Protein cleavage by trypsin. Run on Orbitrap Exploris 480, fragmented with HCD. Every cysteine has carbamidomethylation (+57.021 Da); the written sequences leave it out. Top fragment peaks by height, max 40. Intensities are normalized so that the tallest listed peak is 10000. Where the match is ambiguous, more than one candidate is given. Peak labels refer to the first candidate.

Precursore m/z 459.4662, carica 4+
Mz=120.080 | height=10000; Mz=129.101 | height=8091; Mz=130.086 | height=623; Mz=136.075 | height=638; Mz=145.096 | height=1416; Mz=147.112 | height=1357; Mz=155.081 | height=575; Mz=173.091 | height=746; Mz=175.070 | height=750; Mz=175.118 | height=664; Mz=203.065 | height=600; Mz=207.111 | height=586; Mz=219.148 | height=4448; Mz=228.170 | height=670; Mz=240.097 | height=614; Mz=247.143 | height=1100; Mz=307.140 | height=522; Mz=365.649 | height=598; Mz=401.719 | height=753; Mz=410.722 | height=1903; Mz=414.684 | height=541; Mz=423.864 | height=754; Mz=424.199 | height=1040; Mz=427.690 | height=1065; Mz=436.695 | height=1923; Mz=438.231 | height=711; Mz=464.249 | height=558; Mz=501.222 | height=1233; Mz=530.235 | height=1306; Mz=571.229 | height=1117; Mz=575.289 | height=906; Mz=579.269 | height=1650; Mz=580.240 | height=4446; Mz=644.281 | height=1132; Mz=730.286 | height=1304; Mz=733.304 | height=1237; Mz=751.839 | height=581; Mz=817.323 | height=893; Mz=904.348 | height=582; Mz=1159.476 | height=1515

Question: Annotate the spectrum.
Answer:
120.080,imm(F)
129.101,y1-H2O
130.086,y1-NH3
147.112,y1
155.081,int(PG)
175.070,int(SS)
203.065,int(SD)
219.148,a2
228.170,int(VK)
247.143,b2
307.140,y2
365.649,y7 2+
501.222,y4
530.235,y16 3+
571.229,y12-H2O 2+
580.240,y12 2+
644.281,y13 2+
730.286,y7
817.323,y8
904.348,y9
1159.476,y12

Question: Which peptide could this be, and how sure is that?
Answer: VFSDVKPGTSSGGDHGCK
Reliability: 99%